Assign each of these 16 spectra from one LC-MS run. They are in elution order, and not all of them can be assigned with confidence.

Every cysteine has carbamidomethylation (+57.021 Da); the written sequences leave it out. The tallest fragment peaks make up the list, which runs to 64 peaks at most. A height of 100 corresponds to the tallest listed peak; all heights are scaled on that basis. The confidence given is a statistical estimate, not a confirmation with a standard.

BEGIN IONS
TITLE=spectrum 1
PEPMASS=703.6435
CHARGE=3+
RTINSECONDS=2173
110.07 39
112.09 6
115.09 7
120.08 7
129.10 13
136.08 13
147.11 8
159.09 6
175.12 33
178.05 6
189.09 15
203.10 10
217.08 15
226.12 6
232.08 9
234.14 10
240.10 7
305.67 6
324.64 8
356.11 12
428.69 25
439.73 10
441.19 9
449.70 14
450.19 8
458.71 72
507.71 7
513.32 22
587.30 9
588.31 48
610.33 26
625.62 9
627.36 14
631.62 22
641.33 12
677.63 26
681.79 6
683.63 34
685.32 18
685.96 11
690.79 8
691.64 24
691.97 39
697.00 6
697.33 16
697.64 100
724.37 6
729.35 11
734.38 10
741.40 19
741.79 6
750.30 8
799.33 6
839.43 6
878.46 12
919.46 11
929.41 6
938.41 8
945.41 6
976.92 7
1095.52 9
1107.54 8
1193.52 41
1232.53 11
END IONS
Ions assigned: imm H 110.07, imm R-NH3 112.09, imm Y 136.08, imm W 159.09, y1 175.12, a2 189.09, b2 217.08, y5-NH3++ 305.67, y7++ 439.73, y8-NH3++ 507.71, y4 513.32, y5-NH3 610.33, y5 627.36, y15+++ 631.62, y10-H2O++ 681.79, y10++ 690.79, prec-H2O+++ 697.64, y6-NH3 724.37, b7 729.35, y6 741.40, b12++ 741.79, y7 878.46, y15-NH3++ 938.41
Putative IDs:
  SEAGRVEYWDHNNPQIR and a calcium ion in place of two protons (+37.947 Da), position not fixed by the fragments [about even]
Precursor neutral mass: 2107.909 Da

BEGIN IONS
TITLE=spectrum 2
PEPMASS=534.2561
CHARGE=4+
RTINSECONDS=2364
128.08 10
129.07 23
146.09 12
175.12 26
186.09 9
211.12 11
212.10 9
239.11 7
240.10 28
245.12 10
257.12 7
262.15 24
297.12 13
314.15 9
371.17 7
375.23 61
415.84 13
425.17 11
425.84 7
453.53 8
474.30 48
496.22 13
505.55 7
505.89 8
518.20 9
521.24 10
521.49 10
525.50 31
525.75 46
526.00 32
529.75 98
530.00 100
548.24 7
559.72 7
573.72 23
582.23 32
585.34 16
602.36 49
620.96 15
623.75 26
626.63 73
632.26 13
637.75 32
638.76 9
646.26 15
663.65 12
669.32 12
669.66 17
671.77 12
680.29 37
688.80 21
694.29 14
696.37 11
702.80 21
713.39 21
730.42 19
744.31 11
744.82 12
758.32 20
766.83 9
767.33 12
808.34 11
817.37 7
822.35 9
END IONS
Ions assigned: y1 175.12, b2-H2O 239.11, b2-NH3 240.10, y2-NH3 245.12, b2 257.12, y2 262.15, int(QQG) 314.15, y3 375.23, b4-NH3 425.17, y4 474.30, y5-NH3 585.34, y5 602.36, y6-NH3 713.39, y6 730.42
Putative IDs:
  QQQGQQMQ(+0.98)GQQMQQVISR isolated at M+2 [less likely]
  QQQGQQ(+0.98)MQGQQMQQVISR isolated at M+2 [less likely]
  QQQGQQMQGQ(+0.98)QMQQVISR isolated at M+2 [less likely]
  QQQGQ(+0.98)QMQGQQMQQVISR isolated at M+2 [less likely]
Precursor neutral mass: 2132.995 Da (M+2 peak)

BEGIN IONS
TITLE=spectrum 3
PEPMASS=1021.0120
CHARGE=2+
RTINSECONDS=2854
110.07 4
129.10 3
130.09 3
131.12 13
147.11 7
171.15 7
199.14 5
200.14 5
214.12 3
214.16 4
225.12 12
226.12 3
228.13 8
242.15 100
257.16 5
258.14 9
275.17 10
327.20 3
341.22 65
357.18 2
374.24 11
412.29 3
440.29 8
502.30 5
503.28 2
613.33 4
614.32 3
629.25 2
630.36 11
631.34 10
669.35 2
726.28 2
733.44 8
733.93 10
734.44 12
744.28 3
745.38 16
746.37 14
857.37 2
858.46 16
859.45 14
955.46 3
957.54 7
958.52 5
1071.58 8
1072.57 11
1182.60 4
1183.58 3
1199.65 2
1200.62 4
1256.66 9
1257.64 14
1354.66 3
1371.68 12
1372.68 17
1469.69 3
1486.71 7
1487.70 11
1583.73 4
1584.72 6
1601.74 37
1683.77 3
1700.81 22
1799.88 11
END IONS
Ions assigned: y1-H2O 129.10, y1-NH3 130.09, y1 147.11, int(VV-CO) 171.15, int(VV) 199.14, int(QV-CO) 200.14, int(VN) 214.12, a2 214.16, b2-NH3 225.12, int(QV) 228.13, b2 242.15, y2-H2O 257.16, y2-NH3 258.14, y2 275.17, int(QVV) 327.20, b3 341.22, int(LDQ) 357.18, y3 374.24, a4 412.29, b4 440.29, y4 503.28, y5-NH3 614.32, y5 631.34, b6 669.35, y6 746.37, y7 859.45, y17-H2O++ 955.46, y8 958.52, y9 1072.57, y10 1200.62, y11 1257.64, y12-H2O 1354.66, y12 1372.68, y13-H2O 1469.69, y13 1487.70, y14-H2O 1583.73, y14-NH3 1584.72, y14 1601.74, y15-NH3 1683.77, y15 1700.81, y16 1799.88
Putative IDs:
  IQVVNDN(+0.98)GQNVLDQQ(+0.98)VQK [less likely]
  IQVVNDN(+0.98)GQNVLDQ(+0.98)QVQK [less likely]
  IQVVNDN(+0.98)GQN(+0.98)VLDQQVQK [less likely]
  IQVVNDN(+0.98)GQ(+0.98)NVLDQQVQK [less likely]
Precursor neutral mass: 2040.009 Da

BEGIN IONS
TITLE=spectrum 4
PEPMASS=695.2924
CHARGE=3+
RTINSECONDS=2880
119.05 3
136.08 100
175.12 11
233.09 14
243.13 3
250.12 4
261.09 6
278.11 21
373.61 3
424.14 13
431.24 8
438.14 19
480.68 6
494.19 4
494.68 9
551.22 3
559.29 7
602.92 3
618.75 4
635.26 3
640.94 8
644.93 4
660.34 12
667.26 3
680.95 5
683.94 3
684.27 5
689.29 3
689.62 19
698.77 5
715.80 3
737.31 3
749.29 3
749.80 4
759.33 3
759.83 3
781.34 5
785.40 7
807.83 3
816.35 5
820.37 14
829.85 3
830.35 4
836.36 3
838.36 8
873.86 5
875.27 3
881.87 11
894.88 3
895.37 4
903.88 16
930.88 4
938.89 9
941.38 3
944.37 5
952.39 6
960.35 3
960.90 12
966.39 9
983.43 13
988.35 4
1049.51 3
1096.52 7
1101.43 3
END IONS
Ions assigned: imm Y 136.08, y1 175.12, a2 250.12, b2-NH3 261.09, b2 278.11, y4 431.24, y5 559.29, y15+++ 602.92, y16+++ 640.94, y6 660.34, prec-H2O+++ 689.29, prec-NH3+++ 689.62, y12-NH3++ 737.31, y13++ 781.34, y7 820.37, y14-NH3++ 829.85, y14-NH3++ M+1 830.35, y14++ 838.36, b7 875.27, y15-H2O++ 894.88, y15-NH3++ 895.37, y15++ 903.88, y16-NH3++ 952.39, a8 960.35, y16++ 960.90, y8 983.43, b8 988.35, y9 1096.52, b9 1101.43
Putative IDs:
  YNMNANEILYCTQGQAR plus a calcium ion in place of two protons (+37.947 Da), site not determined [highly likely]
Precursor neutral mass: 2082.855 Da

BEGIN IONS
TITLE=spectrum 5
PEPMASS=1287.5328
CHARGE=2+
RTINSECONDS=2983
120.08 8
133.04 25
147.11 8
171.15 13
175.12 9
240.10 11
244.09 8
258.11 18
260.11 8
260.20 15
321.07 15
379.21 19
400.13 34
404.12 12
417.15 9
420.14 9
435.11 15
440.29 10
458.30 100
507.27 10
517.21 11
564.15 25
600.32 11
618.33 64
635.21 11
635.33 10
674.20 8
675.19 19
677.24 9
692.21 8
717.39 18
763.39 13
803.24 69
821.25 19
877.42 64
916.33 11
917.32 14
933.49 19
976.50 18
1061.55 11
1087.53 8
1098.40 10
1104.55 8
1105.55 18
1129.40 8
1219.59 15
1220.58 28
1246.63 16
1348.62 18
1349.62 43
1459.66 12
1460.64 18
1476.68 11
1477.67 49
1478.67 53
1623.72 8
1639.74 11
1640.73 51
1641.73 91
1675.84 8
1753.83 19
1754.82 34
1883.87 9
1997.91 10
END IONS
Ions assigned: imm C(cam) 133.04, y1 147.11, b2-H2O 240.10, int(NE) 244.09, b2 258.11, int(VC) 260.11, y2 260.20, int(CC) 321.07, b3-H2O 400.13, int(CNE) 404.12, int(CVC) 420.14, int(CCN) 435.11, y4-H2O 440.29, y4 458.30, int(CNEL) 517.21, int(CCNE) 564.15, y5-H2O 600.32, y5 618.33, b5-H2O 674.20, b5-NH3 675.19, b5 692.21, y6 717.39, b6-H2O 803.24, b6 821.25, y7 877.42, b7-H2O 916.33, b7-NH3 917.32, y8 976.50, y9-NH3 1087.53, y9 1104.55, y10 1219.59, y11 1348.62, y12-H2O 1459.66, y12-NH3 1460.64, y12 1477.67, y12 M+1 1478.67, y13 1640.73, y13 M+1 1641.73, y14 1753.83, y14 M+1 1754.82
Putative IDs:
  EQCCNELYQ(+0.98)EDQVCVCPTLK [about even]
  EQCCNELYQEDQ(+0.98)VCVCPTLK [about even]
Precursor neutral mass: 2573.051 Da

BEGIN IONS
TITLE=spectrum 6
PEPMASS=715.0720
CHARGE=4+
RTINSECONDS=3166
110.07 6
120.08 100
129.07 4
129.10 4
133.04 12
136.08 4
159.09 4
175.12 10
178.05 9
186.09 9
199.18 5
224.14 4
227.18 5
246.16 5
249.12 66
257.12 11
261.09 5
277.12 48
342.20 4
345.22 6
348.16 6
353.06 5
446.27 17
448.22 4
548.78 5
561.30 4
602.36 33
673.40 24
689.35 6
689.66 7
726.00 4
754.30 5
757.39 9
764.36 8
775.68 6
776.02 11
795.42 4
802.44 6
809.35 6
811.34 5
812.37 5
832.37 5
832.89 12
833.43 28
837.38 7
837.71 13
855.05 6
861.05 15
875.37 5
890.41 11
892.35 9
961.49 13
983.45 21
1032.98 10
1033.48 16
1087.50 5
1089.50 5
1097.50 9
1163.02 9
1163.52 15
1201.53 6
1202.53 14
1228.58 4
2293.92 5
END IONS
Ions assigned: imm H 110.07, imm F 120.08, int(AG) 129.07, imm C(cam) 133.04, imm W 159.09, y1 175.12, y2 246.16, a2 249.12, int(AGQ) 257.12, int(ME) 261.09, b2 277.12, y3 345.22, b3 348.16, y4 446.27, y6 602.36, y7 673.40, y14++ 764.36, y20+++ 775.68, y20+++ M+1 776.02, y15++ 832.89, y8 833.43, y22+++ 837.38, y22+++ M+1 837.71, y23+++ 861.05, y16++ 890.41, b15++ 892.35, y9 961.49, y17++ 983.45, y18++ 1032.98, y18++ M+1 1033.48, y19++ 1097.50, y20++ 1163.02, y20++ M+1 1163.52
Putative IDs:
  FEAGQMEVWDHTSNELQCAGVTVAR, carrying a sodium ion in place of a proton (+21.982 Da) at an undetermined site [highly likely]
Precursor neutral mass: 2856.259 Da

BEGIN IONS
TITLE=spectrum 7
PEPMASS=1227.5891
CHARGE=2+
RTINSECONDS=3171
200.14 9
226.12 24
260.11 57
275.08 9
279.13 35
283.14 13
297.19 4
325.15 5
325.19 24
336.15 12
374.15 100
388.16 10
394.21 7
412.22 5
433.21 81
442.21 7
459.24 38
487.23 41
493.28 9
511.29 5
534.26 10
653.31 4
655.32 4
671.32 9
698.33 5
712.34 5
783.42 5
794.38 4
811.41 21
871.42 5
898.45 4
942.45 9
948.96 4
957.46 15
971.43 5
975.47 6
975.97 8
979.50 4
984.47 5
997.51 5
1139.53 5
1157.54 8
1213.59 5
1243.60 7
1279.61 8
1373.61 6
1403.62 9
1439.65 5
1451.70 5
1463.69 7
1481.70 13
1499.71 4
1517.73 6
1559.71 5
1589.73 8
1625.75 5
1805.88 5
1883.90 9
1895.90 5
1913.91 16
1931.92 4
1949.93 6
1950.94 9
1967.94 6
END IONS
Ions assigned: int(PQ) 226.12, b2 260.11, int(CN) 275.08, y2 279.13, int(NIP) 325.19, y3 336.15, b3 374.15, int(CNI) 388.16, int(PQVS) 412.22, y4 433.21, a4 459.24, b4 487.23, int(PQVSV) 511.29, y5 534.26, int(PQVSVC) 671.32, b6 712.34, a7 783.42, b7-NH3 794.38, b7 811.41, b8 898.45, y16-H2O++ 975.47, y16-H2O++ M+1 975.97, b9-H2O 979.50, y16++ 984.47, b9 997.51, b10-H2O 1139.53, b10 1157.54, y10-H2O 1279.61, y11-H2O 1439.65, y13-H2O 1625.75, y16-H2O 1949.93, y16-H2O M+1 1950.94, y16 1967.94
Putative IDs:
  VCNIPQVSVCPFQK(+162.05)TTPGPY [highly likely]
PTMs: a hexose on K14
Monoisotopic mass: 2453.1607 Da
Precursor neutral mass: 2453.164 Da

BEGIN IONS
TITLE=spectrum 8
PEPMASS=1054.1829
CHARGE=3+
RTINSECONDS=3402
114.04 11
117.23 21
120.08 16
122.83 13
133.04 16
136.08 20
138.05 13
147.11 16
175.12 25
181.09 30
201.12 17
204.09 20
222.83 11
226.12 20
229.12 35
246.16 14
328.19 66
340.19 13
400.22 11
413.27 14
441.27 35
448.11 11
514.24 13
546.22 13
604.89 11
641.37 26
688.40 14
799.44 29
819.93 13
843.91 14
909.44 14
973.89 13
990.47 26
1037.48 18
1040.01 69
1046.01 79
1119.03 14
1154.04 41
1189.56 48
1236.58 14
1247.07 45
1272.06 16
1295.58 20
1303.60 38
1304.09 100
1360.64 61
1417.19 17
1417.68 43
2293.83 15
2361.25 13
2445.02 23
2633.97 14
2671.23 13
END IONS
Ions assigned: imm Y 136.08, y1 175.12, a2 201.12, b2 229.12, b3 328.19, y6++ 400.22, a4 413.27, b4 441.27, y6 799.44, y19++ 1154.04, y20++ 1189.56, y21++ 1247.07, y22-NH3++ 1295.58, y22++ 1304.09, y23++ 1360.64, y24++ 1417.19, y24++ M+1 1417.68
Putative IDs:
  IDVLINN(+0.98)AAEQYESNSIEEIDEPRLER [highly likely]
PTMs: deamidation on N7
Monoisotopic mass: 3159.5208 Da
Precursor neutral mass: 3159.527 Da

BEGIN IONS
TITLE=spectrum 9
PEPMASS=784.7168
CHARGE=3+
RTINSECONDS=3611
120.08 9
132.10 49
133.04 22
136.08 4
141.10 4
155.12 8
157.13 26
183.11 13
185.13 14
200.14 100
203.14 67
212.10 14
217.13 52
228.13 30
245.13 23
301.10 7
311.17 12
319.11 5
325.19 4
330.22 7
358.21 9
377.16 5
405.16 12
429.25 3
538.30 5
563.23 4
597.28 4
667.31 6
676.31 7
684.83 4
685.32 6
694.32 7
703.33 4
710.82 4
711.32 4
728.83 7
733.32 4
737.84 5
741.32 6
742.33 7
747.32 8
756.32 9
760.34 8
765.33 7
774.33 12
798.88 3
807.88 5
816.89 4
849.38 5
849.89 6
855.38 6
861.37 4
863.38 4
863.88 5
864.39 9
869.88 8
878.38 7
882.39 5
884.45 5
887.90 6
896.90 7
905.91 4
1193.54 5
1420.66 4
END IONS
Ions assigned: no ion series assigned
Putative IDs: unidentified
Precursor neutral mass: 2351.129 Da

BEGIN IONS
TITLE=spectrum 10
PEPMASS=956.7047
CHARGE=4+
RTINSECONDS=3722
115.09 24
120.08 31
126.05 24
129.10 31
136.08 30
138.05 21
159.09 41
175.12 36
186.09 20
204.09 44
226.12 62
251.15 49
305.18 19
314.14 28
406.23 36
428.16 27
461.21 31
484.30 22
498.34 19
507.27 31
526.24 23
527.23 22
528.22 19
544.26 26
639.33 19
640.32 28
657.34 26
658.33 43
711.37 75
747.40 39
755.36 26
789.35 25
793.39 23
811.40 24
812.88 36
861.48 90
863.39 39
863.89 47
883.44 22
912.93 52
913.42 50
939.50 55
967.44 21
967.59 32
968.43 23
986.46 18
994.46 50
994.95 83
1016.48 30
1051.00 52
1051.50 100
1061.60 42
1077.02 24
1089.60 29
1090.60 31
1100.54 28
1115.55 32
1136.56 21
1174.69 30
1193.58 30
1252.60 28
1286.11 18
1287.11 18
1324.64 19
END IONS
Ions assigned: imm Y 136.08, imm W 159.09, y1 175.12, int(NA) 186.09, int(PQ) 226.12, b3 314.14, b4-NH3 428.16, y4 461.21, b5-H2O 526.24, b5-NH3 527.23, b5 544.26, b6-H2O 639.33, b6-NH3 640.32, b6 657.34, y14++ 755.36, y7 789.35, y15++ 812.88, y16++ 863.39, y16++ M+1 863.89, y17++ 912.93, y18++ 994.46, y18++ M+1 994.95, y9 1016.48, y19++ 1051.00, b9-NH3 1051.50, y20++ 1100.54, y10 1115.55, y22++ 1193.58, y11 1252.60, y24++ 1286.11
Putative IDs:
  QNAMVLPQWNANAN(+0.98)AVLYVTDGEAHVQVVNDNGDR [about even]
  QNAMVLPQWNAN(+0.98)ANAVLYVTDGEAHVQVVNDNGDR [less likely]
  QNAMVLPQ(+0.98)WNANANAVLYVTDGEAHVQVVNDNGDR [less likely]
Precursor neutral mass: 3822.790 Da

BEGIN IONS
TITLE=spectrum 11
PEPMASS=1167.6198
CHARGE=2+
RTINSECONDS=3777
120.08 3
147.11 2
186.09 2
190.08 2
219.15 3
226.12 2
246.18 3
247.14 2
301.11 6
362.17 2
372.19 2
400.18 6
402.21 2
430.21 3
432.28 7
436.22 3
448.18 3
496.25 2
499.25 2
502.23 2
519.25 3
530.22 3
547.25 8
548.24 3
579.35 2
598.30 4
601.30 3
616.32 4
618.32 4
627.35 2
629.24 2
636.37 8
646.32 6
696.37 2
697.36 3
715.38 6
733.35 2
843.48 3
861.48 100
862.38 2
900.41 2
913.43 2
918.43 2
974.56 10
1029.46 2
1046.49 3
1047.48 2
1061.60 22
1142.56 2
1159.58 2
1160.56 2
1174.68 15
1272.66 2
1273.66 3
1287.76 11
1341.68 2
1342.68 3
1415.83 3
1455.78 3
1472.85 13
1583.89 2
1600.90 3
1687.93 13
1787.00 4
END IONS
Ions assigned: imm F 120.08, y1 147.11, int(GQ) 186.09, a2 219.15, int(PQ) 226.12, y2 246.18, b2 247.14, int(DGQ) 301.11, b3 362.17, int(GQVS) 372.19, int(DGQV) 400.18, int(PQGF) 430.21, y4 432.28, int(FDGQ) 448.18, a5 519.25, b5-NH3 530.22, b5 547.25, y5 579.35, a6 618.32, y6 636.37, b6 646.32, b7 733.35, y8 861.48, b9 918.43, y9 974.56, b10-NH3 1029.46, b10 1046.49, y10 1061.60, b11-NH3 1142.56, b11 1159.58, y11 1174.68, b12 1272.66, b12 M+1 1273.66, y12 1287.76, b13-H2O 1341.68, b13-H2O M+1 1342.68, y13 1415.83, y14 1472.85, y15-NH3 1583.89, y15 1600.90, y16 1687.93, y17 1787.00
Putative IDs:
  VFDGQVSQGQLLSIPQGFSVVK isolated at M+1 [highly likely]
PTMs: none
Monoisotopic mass: 2332.2427 Da
Precursor neutral mass: 2333.225 Da (M+1 peak)

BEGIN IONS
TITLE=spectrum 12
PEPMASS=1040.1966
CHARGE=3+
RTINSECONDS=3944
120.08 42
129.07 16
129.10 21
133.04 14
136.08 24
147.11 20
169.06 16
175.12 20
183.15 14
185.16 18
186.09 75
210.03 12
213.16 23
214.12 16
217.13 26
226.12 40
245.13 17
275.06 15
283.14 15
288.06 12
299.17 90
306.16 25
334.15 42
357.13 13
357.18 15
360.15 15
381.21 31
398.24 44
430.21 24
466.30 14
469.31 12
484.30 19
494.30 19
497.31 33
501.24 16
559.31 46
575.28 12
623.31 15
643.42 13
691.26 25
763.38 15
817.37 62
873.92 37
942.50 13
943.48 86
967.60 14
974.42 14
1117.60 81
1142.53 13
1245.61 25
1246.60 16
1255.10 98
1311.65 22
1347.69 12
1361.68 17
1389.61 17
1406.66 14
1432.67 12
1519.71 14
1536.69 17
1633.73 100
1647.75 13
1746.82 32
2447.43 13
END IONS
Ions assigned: imm F 120.08, y1-H2O 129.10, imm Y 136.08, y1 147.11, b2-NH3 169.06, b2 186.09, int(PQG) 283.14, b3 299.17, y3 381.21, b4 398.24, int(PQGF) 430.21, a5 469.31, y4 494.30, b5 497.31, int(PQGFA) 501.24, y9-H2O++ 575.28, y14++ 873.92, y21++ 1255.10, y22++ 1311.65, y11 1432.67, y12 1519.71, y13 1647.75, y14 1746.82
Putative IDs:
  GQLVVIPQGFAYVVQSHQN(-17.03)NFEWISFK [less likely]
  GQLVVIPQGFAYVVQSHQNN(-17.03)FEWISFK [less likely]
  GQLVVIPQGFAYVVQSHQ(-17.03)NNFEWISFK [less likely]
Precursor neutral mass: 3117.568 Da

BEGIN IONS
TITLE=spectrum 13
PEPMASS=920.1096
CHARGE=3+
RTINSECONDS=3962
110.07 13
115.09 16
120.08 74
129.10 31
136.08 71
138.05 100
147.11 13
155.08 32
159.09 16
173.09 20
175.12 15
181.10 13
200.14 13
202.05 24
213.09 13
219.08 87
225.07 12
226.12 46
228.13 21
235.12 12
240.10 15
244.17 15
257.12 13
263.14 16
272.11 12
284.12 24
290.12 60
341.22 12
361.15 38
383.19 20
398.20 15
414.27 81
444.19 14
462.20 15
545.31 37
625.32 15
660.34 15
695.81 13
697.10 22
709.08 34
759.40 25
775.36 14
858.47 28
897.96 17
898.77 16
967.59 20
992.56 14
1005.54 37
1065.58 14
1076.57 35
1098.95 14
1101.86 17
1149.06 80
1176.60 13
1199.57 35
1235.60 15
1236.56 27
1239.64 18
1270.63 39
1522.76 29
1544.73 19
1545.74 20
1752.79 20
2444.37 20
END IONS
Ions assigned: imm F 120.08, y1-H2O 129.10, imm Y 136.08, y1 147.11, b2-CH4SO 155.08, int(AT) 173.09, int(PD) 213.09, b2 219.08, b3-CH4SO 226.12, b3-H2O 272.11, int(PDA) 284.12, b3 290.12, b4 361.15, b5-CH4SO 398.20, y4 414.27, b5-H2O 444.19, b5 462.20, y5 545.31, y6 660.34, y7 759.40, y8 858.47, prec-CH4SO+++ 898.77, y9 1005.54, y10 1076.57, y21++ 1149.06, y22++ 1199.57, b12 1236.56, y11 1239.64, y24++ 1270.63, y14 1522.76
Putative IDs:
  AM(+15.99)AATPADVIEQPDAYAFVVDMPGIK with a sodium ion in place of a proton (+21.982 Da) (unlocalised) [highly likely]
Protein match: (rape) hypothetical protein (DARMORV10_A10P25740.1, I7DDY9)
Precursor neutral mass: 2757.307 Da

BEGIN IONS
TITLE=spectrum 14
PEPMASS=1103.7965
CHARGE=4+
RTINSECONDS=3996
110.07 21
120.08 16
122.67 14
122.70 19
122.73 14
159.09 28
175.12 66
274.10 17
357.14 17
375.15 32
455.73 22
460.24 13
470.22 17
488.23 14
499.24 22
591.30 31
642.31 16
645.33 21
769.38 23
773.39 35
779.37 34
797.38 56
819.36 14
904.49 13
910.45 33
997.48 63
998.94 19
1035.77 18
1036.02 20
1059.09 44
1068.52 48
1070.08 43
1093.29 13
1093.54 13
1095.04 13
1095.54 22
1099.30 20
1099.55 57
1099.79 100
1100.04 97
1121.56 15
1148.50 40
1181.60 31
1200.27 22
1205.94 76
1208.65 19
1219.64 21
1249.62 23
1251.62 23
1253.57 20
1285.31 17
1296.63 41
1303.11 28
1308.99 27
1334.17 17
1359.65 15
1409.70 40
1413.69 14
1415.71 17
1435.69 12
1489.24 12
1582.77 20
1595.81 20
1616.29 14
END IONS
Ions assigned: imm H 110.07, imm F 120.08, imm W 159.09, y1 175.12, b3 274.10, b4-H2O 357.14, b4 375.15, y7++ 455.73, a5 460.24, b5-H2O 470.22, b5 488.23, y8++ 499.24, y10++ 591.30, b7-H2O 642.31, y5 645.33, a8 769.38, y6 773.39, b8-H2O 779.37, b8 797.38, y16++ 904.49, y7 910.45, y8 997.48, b18++ 998.94, y19++ 1059.09, y9 1068.52, prec-NH3++++ 1099.55, prec-NH3++++ M+1 1099.79, prec-NH3++++ M+2 1100.04, b12 1121.56, b21++ 1148.50, y10 1181.60, y32+++ 1205.94, y22++ 1208.65, b13 1249.62, y33+++ 1251.62, b23++ 1253.57, y34+++ 1285.31, y11 1296.63, b24++ 1303.11, y35+++ 1308.99, y24++ 1334.17, b25++ 1359.65, y12 1409.70, y25++ 1415.71, b14 1435.69, y26++ 1489.24, b15 1582.77, y14 1595.81, b30++ 1616.29
Putative IDs:
  TGDTIATHPGVAQWFYNDGNQPLVIVSVLDLASHQNQLDR plus a sodium ion in place of a proton (+21.982 Da), site not determined [highly likely]
Precursor neutral mass: 4411.157 Da

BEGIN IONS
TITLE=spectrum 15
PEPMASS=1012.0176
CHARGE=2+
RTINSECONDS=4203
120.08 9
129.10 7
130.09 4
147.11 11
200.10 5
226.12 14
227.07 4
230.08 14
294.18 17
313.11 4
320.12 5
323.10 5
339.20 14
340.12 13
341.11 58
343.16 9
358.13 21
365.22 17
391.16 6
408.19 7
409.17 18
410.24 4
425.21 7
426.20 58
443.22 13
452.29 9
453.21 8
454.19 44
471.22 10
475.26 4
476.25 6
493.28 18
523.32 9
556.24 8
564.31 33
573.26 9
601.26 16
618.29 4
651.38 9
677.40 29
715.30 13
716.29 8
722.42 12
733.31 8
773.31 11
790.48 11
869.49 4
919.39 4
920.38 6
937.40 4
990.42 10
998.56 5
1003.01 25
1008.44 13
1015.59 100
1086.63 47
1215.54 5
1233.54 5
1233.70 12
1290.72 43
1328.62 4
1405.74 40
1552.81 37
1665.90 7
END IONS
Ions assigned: imm F 120.08, y1-H2O 129.10, y1-NH3 130.09, y1 147.11, int(AQ) 200.10, int(PQ) 226.12, b2-NH3 227.07, int(N(+0.98)N) 230.08, y2 294.18, int(FN(+0.98)G) 320.12, int(PQI) 339.20, b3-H2O 340.12, b3-NH3 341.11, int(N(+0.98)NI) 343.16, b3 358.13, y3 365.22, int(N(+0.98)GFA) 391.16, int(APQI) 410.24, a4 443.22, int(PQIL) 452.29, b4-H2O 453.21, b4-NH3 454.19, b4 471.22, y4-H2O 475.26, y4-NH3 476.25, y4 493.28, int(PQILA) 523.32, y5 564.31, b5-NH3 601.26, b5 618.29, int(PQILAQ) 651.38, y6 677.40, b6-H2O 715.30, b6-NH3 716.29, b6 733.31, b7-NH3 773.31, y7 790.48, b8-H2O 919.39, b8-NH3 920.38, b8 937.40, b9-H2O 990.42, y9-NH3 998.56, prec-H2O++ 1003.01, b9 1008.44, y9 1015.59, y10 1086.63, b11-H2O 1215.54, b11 1233.54, y11 1233.70, y12 1290.72, b12-H2O 1328.62, y13 1405.74, y14 1552.81, y15 1665.90
Putative IDs:
  QN(+0.98)NIFN(+0.98)GFAPQILAQAFK [highly likely]
PTMs: deamidation on N2 and deamidation on N6
Monoisotopic mass: 2022.0211 Da
Precursor neutral mass: 2022.021 Da

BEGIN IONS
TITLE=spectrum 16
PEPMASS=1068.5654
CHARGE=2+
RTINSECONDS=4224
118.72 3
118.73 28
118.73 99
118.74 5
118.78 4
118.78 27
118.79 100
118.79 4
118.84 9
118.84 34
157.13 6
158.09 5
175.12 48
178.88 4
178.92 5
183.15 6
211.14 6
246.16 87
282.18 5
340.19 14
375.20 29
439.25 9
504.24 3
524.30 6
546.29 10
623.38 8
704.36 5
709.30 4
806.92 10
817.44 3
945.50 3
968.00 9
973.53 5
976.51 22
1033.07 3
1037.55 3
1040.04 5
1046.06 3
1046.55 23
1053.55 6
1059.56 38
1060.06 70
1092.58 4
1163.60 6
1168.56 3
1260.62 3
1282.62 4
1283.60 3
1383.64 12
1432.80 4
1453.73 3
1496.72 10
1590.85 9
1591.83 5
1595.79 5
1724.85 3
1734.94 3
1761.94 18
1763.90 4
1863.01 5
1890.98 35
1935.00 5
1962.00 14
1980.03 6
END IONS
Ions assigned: a2 157.13, y1-NH3 158.09, y1 175.12, int(LP-CO) 183.15, int(LP) 211.14, y2 246.16, b3 282.18, y3 375.20, y4 504.24, b5 546.29, y6 704.36, y7 817.44, y8 945.50, y17-NH3++ 968.00, b9 973.53, y17++ 976.51, prec-H2O++ 1059.56, prec-NH3++ 1060.06, y9 1092.58, y10 1163.60, y11-NH3 1260.62, y14 1590.85, y15-NH3 1724.85, b16 1761.94, b17 1890.98, y17-NH3 1935.00, b18 1962.00
Putative IDs:
  ALPLEVITNAFQISLEEAR + a sodium ion in place of a proton (+21.982 Da) (site open) [about even]
  ALPLEVLTNAFQISLEEAR + a sodium ion in place of a proton (+21.982 Da) (site open) [about even]
Precursor neutral mass: 2135.116 Da

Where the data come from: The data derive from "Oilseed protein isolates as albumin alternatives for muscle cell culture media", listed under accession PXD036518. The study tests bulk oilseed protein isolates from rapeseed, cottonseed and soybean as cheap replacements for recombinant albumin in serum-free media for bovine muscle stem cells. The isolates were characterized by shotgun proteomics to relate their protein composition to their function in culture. Protease: trypsin. The instrument was Orbitrap Exploris 480, and the fragmentation method was HCD.